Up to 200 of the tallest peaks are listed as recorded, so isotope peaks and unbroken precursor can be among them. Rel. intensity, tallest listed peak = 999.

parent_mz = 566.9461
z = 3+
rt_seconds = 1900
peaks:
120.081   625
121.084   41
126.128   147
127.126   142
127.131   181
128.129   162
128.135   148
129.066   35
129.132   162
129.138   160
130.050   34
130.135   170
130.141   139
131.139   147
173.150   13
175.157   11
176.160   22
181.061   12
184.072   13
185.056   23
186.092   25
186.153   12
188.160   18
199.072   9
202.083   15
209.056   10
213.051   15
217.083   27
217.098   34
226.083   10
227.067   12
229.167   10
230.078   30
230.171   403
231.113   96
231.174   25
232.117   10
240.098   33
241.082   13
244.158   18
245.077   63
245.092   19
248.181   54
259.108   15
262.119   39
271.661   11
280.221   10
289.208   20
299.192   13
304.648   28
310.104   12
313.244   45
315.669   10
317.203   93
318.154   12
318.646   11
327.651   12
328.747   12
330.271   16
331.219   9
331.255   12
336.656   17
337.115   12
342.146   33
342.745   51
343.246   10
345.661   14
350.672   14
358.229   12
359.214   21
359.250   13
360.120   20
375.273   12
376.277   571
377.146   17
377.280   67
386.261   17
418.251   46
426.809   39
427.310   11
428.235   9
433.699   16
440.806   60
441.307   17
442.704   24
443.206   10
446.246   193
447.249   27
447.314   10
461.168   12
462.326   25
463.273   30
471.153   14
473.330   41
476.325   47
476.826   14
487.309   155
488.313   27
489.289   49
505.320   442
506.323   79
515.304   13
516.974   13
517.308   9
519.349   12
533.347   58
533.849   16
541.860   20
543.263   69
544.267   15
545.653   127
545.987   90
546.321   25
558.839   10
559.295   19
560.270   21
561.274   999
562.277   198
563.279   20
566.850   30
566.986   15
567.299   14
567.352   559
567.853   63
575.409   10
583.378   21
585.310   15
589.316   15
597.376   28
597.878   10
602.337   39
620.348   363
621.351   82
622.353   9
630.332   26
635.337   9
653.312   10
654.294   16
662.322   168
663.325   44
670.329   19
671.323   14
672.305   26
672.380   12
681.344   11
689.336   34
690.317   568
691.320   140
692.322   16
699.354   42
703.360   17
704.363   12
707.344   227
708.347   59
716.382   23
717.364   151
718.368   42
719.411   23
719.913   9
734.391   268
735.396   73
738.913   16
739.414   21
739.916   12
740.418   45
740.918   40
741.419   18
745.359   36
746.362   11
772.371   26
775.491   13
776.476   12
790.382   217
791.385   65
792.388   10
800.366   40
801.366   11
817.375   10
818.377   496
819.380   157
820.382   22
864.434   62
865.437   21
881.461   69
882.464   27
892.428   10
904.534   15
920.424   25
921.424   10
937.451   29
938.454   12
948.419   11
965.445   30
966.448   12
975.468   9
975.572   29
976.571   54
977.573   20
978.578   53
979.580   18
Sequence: (tmt)-SEDEQFNDEK(tmt)
Confidence: 0.99
Chemical formula: C66[13C]8H113N15[15N]2O28
Monoisotopic mass: 1697.8150 Da
Intensity explained: 72%
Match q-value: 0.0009
Observed mass: 1697.816 Da
Order taken from the database: none
Fragment matches: 120.081 is immonium F; 121.084 is immonium F isotope; 126.128 is reporter; 127.126 is reporter; 127.131 is reporter; 128.129 is reporter; 128.135 is reporter; 129.132 is reporter; 129.138 is reporter; 130.135 is reporter; 130.141 is reporter; 131.139 is reporter; 202.083 is int ND-CO; 217.083 is int ED-CO; 227.067 is int ED-H2O; 230.078 is int ND; 230.171 is tag ion; 231.174 is tag ion isotope; 244.158 is y2-H2O++; 245.077 is int ED; 262.119 is int FN; 289.208 is a1; 317.203 is b1; 359.250 is y1-NH3; 376.277 is y1; 377.146 is int FND; 377.280 is y1 isotope; 418.251 is a2; 428.235 is b2-H2O; 446.246 is b2; 447.249 is b2 isotope; 487.309 is y2-H2O; 488.313 is y2-H2O isotope; 505.320 is y2; 506.323 is y2 isotope; 543.263 is b3-H2O; 544.267 is b3-H2O isotope; 561.274 is b3; 562.277 is b3 isotope; 563.279 is b3 2nd isotope; 602.337 is y3-H2O; 620.348 is y3; 621.351 is y3 isotope; 622.353 is y3 2nd isotope; 662.322 is a4; 663.325 is a4 isotope; 672.305 is b4-H2O; 690.317 is b4; 691.320 is b4 isotope; 692.322 is b4 2nd isotope; 716.382 is y4-H2O; 717.364 is y4-NH3; 718.368 is y4-NH3 isotope; 734.391 is y4; 735.396 is y4 isotope; 790.382 is a5; 791.385 is a5 isotope; 792.388 is a5 2nd isotope; 800.366 is b5-H2O; 801.366 is b5-H2O isotope; 818.377 is b5; 819.380 is b5 isotope; 820.382 is b5 2nd isotope; 864.434 is y5-NH3; 865.437 is y5-NH3 isotope; 881.461 is y5; 882.464 is y5 isotope; 937.451 is a6; 938.454 is a6 isotope; 948.419 is b6-NH3; 965.445 is b6; 966.448 is b6 isotope

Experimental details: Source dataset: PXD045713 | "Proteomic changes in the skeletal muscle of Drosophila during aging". Species sampled: Drosophila melanogaster. Sample conditions: run type: fraction series; strain: w1118; material: thorax (skeletal muscle), male; mixed conditions: age 1 week and 8 weeks; fraction: 13. The digestion used trypsin. Instrument used: Orbitrap Fusion. Fragmentation used: HCD.